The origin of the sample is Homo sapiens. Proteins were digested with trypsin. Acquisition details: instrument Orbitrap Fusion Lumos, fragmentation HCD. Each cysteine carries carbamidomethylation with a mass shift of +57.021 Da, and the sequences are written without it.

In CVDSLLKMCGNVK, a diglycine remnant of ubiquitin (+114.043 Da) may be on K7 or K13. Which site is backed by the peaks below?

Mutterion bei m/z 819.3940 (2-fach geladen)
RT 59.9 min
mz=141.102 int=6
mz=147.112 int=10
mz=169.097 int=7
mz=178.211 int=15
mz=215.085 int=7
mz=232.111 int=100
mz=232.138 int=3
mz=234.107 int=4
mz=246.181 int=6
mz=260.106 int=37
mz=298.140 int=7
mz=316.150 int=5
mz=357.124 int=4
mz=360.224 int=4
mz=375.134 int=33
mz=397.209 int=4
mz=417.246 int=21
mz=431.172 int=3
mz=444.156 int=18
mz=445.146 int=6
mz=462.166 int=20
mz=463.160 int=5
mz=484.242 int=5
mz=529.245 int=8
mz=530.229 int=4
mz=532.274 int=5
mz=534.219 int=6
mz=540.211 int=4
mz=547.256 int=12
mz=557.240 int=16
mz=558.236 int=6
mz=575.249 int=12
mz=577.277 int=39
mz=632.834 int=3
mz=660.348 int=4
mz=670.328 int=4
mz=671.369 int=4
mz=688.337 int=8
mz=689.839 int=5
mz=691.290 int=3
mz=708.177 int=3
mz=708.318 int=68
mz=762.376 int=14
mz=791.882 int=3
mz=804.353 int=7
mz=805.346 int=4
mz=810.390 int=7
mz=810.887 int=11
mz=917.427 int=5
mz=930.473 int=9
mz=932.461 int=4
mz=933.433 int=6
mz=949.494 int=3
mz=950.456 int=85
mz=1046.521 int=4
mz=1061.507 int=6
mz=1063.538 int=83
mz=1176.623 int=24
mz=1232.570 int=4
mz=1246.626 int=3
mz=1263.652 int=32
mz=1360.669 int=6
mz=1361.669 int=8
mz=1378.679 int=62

With the modification on K7 there is a fit to y4 at 417.246, y5 at 577.277 and y6 at 708.318; with it on K13 there is not. The site of modification is K7; the peptide is CVDSLLK[GG]MCGNVK.

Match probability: 99%
Peaks accounted for: 147.112 is y1, 232.111 is a2, 246.181 is y2, 260.106 is b2, 298.140 is internal DSL-H2O, 316.150 is internal DSL, 357.124 is b3-H2O, 360.224 is y3, 375.134 is b3, 417.246 is y4, 431.172 is internal CGNV, 444.156 is b4-H2O, 462.166 is b4, 532.274 is y8++, 534.219 is internal K[GG]MC, 547.256 is a5, 557.240 is b5-H2O, 575.249 is b5, 577.277 is y5, 670.328 is b6-H2O, 688.337 is b6, 689.839 is y11++, 691.290 is y6-NH3, 708.318 is y6, 810.390 is parent-H2O++, 810.887 is parent-NH3++, 930.473 is b7, 933.433 is y7-NH3, 950.456 is y7, 1046.521 is y8-NH3, 1061.507 is b8, 1063.538 is y8, 1176.623 is y9, 1246.626 is y10-NH3, 1263.652 is y10, 1360.669 is y11-H2O, 1361.669 is y11-NH3, 1378.679 is y11